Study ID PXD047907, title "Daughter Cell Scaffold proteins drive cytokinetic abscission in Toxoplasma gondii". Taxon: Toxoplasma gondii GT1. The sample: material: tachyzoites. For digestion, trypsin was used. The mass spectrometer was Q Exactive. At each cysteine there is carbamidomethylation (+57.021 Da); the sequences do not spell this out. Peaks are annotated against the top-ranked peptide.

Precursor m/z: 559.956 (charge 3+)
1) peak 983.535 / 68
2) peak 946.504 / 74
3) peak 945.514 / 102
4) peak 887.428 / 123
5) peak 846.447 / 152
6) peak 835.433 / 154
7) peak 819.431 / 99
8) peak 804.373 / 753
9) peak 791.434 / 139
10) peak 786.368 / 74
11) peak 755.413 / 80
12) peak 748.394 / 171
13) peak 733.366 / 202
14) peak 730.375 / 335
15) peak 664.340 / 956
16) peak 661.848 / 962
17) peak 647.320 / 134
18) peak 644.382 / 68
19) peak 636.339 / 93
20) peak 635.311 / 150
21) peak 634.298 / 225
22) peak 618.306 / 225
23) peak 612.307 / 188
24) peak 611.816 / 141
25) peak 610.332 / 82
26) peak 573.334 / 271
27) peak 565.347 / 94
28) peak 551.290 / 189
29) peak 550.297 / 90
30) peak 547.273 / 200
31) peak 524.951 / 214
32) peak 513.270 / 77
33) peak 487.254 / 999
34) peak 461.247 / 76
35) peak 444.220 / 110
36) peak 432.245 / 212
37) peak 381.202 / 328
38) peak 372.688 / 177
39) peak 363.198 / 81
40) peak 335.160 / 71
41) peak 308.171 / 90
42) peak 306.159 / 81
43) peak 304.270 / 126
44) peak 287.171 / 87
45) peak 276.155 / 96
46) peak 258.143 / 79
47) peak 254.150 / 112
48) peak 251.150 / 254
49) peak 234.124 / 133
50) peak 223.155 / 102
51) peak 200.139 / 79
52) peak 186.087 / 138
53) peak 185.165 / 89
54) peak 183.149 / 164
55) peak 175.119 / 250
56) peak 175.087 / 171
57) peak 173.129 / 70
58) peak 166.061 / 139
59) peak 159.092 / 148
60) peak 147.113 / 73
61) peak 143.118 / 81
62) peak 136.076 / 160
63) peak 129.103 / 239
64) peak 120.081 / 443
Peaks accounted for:
147.113: y1 +K
276.155: y2 +E
432.245: y4 +GV
547.273: y5 +N[+0.9840]
618.306: y6 +A
804.373: y8 +GE
308.171: b3 +GLH
550.297: b5 +LE
664.340: b6 +N
381.202: b7++ +P
129.103: y1-H2O
258.143: y2-H2O
786.368: y8-H2O
647.320: b6-NH3
372.688: b7-NH3++
143.118: a2
Best candidate: GLHLENPLGEAN[+0.9840]GVEK (confidence 99%)
Monoisotopic mass: 1676.8370 Da; Matched intensity: 31%; Cleavages seen: 10 of 15; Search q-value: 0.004; Organism: Toxoplasma gondii; Measured neutral mass: 1676.846 Da; Order not fixed by the main ion series: G1-H3, L4-E5, G9-E10, G13-V14